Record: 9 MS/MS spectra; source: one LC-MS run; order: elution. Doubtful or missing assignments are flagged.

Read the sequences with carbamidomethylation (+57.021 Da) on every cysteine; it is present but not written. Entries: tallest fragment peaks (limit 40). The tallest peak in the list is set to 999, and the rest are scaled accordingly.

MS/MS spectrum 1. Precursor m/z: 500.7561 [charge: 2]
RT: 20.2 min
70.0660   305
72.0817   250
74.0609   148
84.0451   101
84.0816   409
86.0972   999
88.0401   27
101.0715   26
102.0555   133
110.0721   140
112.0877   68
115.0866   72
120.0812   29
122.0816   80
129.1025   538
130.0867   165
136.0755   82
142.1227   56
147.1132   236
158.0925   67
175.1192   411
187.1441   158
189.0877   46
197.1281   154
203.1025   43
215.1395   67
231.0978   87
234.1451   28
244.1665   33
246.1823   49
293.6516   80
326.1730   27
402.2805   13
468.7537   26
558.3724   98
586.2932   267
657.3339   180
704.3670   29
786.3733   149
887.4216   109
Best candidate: TLEM[Oxidation]SYLK (45%)
Peak labels: 74.06 a1, 84.05 Imm-E-H2O, 84.08 Imm-K-NH3, 86.10 Imm-L/I, 102.06 Imm-E, 129.10 y1-H2O, 130.09 y1-NH3, 136.08 Imm-Y, 147.11 y1, 187.14 a2, 197.13 b2-H2O, 215.14 b2, 326.17 b3-H2O, 468.75 precursor-CH4SO(2+), 657.33 y5, 786.37 y6

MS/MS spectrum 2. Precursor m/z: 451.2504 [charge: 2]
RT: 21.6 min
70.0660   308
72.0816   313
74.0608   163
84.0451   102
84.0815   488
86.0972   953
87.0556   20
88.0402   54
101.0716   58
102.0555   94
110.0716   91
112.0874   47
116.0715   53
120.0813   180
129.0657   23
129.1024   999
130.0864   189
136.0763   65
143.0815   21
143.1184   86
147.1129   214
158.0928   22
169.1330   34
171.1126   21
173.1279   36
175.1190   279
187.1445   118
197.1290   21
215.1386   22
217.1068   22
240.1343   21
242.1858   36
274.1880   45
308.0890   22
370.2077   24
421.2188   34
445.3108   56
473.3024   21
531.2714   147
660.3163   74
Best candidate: LKEPCVR (50%)
Peak labels: 70.07 Imm-P, 72.08 Imm-V, 84.05 Imm-E-H2O, 84.08 Imm-K-NH3, 86.10 Imm-L/I, 102.06 Imm-E, 112.09 Imm-R-NH3, 158.09 y1-NH3, 175.12 y1, 242.19 b2, 274.19 y2, 531.27 y4, 660.32 y5

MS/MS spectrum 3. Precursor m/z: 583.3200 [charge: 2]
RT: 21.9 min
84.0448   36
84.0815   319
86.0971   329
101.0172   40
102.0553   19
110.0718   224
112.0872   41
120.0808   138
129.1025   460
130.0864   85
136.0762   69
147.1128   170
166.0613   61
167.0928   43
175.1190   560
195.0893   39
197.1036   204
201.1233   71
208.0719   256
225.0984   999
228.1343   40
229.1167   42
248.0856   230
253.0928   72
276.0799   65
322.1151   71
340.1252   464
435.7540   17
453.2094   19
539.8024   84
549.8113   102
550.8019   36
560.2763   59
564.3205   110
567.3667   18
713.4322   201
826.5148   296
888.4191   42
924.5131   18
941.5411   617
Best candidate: SHDIEPALKR (95%)
Cleavages seen: 5 of 9
Peak labels: 84.04 Imm-E-H2O, 84.08 Imm-K-NH3, 86.10 Imm-L/I, 102.06 Imm-E, 110.07 Imm-H, 112.09 Imm-R-NH3, 175.12 y1, 197.10 a2, 201.12 internal-DI-CO, 225.10 b2, 229.12 internal-DI, 253.09 internal-HD, 322.12 b3-H2O, 340.13 b3, 453.21 b4, 539.80 y9(2+), 567.37 y5-NH3, 713.43 y6, 826.51 y7, 924.51 y8-NH3, 941.54 y8

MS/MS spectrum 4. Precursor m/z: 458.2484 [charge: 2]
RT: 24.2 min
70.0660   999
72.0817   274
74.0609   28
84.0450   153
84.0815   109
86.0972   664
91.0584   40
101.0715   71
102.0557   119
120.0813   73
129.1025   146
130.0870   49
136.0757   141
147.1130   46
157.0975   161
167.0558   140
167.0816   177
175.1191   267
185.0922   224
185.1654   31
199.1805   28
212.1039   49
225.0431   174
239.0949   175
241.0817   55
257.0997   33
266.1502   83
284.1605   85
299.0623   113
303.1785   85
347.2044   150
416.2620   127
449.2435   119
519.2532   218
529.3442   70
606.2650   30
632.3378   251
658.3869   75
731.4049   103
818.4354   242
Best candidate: QEELLQR (85%)
Cleavages seen: 5 of 6
Peak labels: 84.05 Imm-E-H2O, 86.10 Imm-L/I, 101.07 a1, 102.06 Imm-E, 175.12 y1, 241.08 b2-NH3, 303.18 y2, 416.26 y3, 449.24 precursor-H2O(2+), 529.34 y4, 658.39 y5

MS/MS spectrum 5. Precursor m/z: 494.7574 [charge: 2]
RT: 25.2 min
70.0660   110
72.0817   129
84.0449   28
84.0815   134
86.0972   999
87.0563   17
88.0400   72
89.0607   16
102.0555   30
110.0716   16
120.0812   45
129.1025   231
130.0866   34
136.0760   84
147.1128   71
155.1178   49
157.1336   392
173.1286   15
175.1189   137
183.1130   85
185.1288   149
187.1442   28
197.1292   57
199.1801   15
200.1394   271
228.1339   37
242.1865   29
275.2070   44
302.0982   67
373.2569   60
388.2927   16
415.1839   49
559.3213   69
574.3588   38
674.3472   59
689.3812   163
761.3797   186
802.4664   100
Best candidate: NLSDADVVR (80%)
Peak labels: 72.08 Imm-V, 86.10 Imm-L/I, 87.06 a1, 88.04 Imm-D, 175.12 y1, 200.14 a2, 228.13 b2, 302.10 internal-DAD, 373.26 y3, 559.32 y5, 674.35 y6, 761.38 y7

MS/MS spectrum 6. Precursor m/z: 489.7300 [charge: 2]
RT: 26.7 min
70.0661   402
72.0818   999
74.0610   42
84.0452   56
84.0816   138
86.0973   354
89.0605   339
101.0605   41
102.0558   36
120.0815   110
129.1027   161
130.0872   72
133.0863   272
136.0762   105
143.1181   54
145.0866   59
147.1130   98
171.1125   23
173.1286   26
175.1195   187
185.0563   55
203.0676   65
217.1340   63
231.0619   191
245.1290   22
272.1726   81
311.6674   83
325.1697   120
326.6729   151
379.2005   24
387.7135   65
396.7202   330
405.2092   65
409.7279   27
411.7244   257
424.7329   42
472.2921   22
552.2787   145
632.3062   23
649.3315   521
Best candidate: DDVPFTER (90%)
Cleavages seen: 5 of 7
Peak labels: 70.07 Imm-P, 72.08 Imm-V, 74.06 Imm-T, 84.05 Imm-E-H2O, 102.06 Imm-E, 120.08 Imm-F, 175.12 y1, 203.07 a2, 217.13 internal-PF-CO, 231.06 b2, 245.13 internal-PF, 325.17 y5(2+), 405.21 y3, 552.28 y4, 632.31 y5-NH3, 649.33 y5

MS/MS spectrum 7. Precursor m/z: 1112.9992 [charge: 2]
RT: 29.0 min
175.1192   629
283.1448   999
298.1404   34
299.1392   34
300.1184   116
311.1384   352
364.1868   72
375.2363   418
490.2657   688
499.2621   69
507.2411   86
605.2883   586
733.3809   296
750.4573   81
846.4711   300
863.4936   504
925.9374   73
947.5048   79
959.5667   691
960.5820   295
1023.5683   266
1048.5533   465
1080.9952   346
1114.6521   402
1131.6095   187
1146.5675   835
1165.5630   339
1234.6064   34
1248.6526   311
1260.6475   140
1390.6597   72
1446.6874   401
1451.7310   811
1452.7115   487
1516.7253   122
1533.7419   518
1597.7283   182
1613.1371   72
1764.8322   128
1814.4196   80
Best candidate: no reliable match

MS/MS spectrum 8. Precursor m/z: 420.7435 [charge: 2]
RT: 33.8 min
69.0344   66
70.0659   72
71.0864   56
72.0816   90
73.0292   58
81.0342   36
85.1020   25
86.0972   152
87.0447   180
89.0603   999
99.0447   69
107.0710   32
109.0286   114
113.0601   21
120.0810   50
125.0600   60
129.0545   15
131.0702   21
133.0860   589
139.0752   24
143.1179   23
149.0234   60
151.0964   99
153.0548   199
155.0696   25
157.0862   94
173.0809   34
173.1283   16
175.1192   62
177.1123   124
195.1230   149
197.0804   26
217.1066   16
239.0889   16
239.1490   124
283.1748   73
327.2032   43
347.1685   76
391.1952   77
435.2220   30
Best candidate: not identified

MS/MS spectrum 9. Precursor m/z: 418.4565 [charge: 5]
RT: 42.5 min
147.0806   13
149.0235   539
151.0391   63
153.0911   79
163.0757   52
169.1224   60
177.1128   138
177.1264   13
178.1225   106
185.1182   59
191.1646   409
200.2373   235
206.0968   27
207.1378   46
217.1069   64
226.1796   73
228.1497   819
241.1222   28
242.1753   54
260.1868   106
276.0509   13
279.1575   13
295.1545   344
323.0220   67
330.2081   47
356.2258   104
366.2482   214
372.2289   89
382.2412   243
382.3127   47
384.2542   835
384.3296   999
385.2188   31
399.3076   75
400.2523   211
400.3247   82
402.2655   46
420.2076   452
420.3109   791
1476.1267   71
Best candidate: no peptide assigned

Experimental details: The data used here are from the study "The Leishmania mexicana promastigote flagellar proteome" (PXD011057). Sample: Leishmania mexicana MHOM/GT/2001/U1103. Conditions of this sample: run type: fraction series; time: promastigote stage; material: deflagellated cell bodies; extract: detergent-soluble (1% octylglucoside supernatant); fraction: gel slice 3. Proteolysis: trypsin. The mass spectrometer used for acquisition was Q Exactive.